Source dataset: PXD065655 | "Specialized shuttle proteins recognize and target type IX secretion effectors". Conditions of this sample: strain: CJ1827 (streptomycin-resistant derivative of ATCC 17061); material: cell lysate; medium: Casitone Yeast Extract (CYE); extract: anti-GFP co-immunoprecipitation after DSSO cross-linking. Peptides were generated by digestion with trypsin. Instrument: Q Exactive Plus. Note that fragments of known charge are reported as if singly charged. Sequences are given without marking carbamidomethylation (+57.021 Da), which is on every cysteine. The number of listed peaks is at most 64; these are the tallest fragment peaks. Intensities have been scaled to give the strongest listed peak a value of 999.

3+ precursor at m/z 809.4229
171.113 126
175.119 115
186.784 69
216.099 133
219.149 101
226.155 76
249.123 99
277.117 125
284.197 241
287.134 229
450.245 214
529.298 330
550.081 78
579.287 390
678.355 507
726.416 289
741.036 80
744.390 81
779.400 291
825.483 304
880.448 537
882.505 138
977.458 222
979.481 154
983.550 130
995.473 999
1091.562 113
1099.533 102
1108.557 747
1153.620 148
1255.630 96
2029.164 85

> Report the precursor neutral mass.
The m/z less the proton mass (1.00728), all multiplied by 3, is 2425.247 Da.

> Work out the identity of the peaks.
y1 = 175.119 | y3 = 450.245 | y4 = 579.287 | y5 = 678.355 | y6 = 779.400 | y7 = 880.448 | y8 = 995.473 | y9 = 1108.557 | y10 = 1255.630 | b7 = 726.416 | b8 = 825.483 | b9 = 882.505 | b10 = 983.550 | y8-H2O = 977.458 | b12-H2O = 1153.620 | AV internal = 171.113 | TF internal = 249.123 | EF internal = 277.117

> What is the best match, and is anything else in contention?
KVLDAQAVGTSTFLDTTVEFQR (0.99)

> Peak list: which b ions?
b7, b8, b9 and b10.

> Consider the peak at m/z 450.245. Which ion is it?
At m/z 450.245 the ion is y3, which denotes the last 3 residues (FQR), charge 1+.

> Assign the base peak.
m/z 995.473 corresponds to y8, i.e. the last 8 residues (DTTVEFQR), charge 1+.